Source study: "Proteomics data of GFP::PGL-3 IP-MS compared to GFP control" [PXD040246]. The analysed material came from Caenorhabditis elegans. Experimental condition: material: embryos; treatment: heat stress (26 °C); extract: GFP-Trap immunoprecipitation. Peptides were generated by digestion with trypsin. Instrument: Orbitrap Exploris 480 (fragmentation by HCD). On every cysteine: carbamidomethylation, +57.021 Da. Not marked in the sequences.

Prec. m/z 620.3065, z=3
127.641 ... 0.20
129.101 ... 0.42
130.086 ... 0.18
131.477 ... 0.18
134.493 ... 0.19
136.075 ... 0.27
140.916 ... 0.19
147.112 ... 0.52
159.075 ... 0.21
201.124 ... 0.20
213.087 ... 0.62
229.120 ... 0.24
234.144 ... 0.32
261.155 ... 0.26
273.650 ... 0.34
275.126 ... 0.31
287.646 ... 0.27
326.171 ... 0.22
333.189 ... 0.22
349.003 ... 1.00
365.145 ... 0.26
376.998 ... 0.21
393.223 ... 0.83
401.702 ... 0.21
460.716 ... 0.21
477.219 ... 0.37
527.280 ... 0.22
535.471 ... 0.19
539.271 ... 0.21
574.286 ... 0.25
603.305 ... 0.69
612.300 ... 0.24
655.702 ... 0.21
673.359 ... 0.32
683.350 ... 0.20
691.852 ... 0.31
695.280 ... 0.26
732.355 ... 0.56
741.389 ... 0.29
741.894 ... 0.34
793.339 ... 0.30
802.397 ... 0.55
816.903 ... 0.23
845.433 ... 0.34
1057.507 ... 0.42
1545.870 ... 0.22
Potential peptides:
1. HHWIVEPDIEGGVENK (99%)
Mods: none
Elemental formula: C83H123N23O26
Mass error: -1.8 ppm
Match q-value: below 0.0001
Source protein: RNA-directed RNA polymerase (rrf-3, G5EE53)
Protein positions: 832-847
Precursor neutral mass: 1857.898 Da
Peak labels:
127.641 ... 0.20 ?
129.101 ... 0.42 y1-H2O+
130.086 ... 0.18 y1-NH3+
131.477 ... 0.18 ?
134.493 ... 0.19 ?
136.075 ... 0.27 ?
140.916 ... 0.19 ?
147.112 ... 0.52 y1+
159.075 ... 0.21 ?
201.124 ... 0.20 ?
213.087 ... 0.62 ?
229.120 ... 0.24 ?
234.144 ... 0.32 ?
261.155 ... 0.26 y2+
273.650 ... 0.34 y5++
275.126 ... 0.31 b2+
287.646 ... 0.27 b4++
326.171 ... 0.22 int VEP
333.189 ... 0.22 ?
349.003 ... 1.00 ?
365.145 ... 0.26 ?
376.998 ... 0.21 ?
393.223 ... 0.83 ?
401.702 ... 0.21 b6++
460.716 ... 0.21 ?
477.219 ... 0.37 ?
527.280 ... 0.22 ?
535.471 ... 0.19 ?
539.271 ... 0.21 ?
574.286 ... 0.25 b4+
603.305 ... 0.69 y6+
612.300 ... 0.24 ?
655.702 ... 0.21 ?
673.359 ... 0.32 b5+
683.350 ... 0.20 ?
691.852 ... 0.31 ?
695.280 ... 0.26 ?
732.355 ... 0.56 y7+
741.389 ... 0.29 ?
741.894 ... 0.34 ?
793.339 ... 0.30 ?
802.397 ... 0.55 b6+
816.903 ... 0.23 ?
845.433 ... 0.34 y8+
1057.507 ... 0.42 y10+
1545.870 ... 0.22 ?